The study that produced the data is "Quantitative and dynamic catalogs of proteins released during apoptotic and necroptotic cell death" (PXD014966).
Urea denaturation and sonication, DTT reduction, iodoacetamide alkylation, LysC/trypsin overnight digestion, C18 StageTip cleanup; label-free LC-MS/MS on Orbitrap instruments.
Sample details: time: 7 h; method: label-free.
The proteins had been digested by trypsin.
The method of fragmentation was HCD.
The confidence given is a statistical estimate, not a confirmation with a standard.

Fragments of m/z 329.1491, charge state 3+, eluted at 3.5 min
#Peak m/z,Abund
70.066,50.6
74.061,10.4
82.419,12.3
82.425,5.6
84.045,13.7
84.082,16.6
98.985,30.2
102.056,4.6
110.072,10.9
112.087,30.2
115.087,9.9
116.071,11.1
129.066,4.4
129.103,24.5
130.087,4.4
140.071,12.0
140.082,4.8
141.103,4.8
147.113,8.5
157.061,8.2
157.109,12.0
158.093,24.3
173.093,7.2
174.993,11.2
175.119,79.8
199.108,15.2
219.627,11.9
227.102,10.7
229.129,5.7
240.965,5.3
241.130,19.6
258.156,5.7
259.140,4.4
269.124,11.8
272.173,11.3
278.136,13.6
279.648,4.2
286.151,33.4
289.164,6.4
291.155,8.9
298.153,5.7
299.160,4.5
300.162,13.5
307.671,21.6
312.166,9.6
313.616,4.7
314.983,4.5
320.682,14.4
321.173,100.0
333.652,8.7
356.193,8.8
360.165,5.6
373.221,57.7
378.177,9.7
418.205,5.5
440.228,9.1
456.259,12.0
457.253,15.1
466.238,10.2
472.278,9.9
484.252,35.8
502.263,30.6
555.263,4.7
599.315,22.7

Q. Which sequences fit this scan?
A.
* ETAEHENR (98%)

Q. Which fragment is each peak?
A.
74.061: imm(T)
84.045: imm(E-18)
102.056: a1
110.072: imm(H)
112.087: imm(R-17)
157.109: y1-18
158.093: y1-17
175.119: y1
278.136: y4^2+
289.164: y2
333.652: y5-18^2+
378.177: y6^2+
418.205: y3
555.263: y4

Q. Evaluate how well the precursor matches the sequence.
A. Error in ppm: -0.6 (calculated m/z 329.1493).

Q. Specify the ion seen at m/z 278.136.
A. The m/z 278.136 peak is y4^2+, meaning the last 4 residues (HENR), charge 2+.

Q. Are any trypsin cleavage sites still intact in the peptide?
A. No site was missed.

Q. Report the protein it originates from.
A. Equilibrative nucleobase transporter 1 (SLC43A3, Q8NBI5), residues 237 to 244.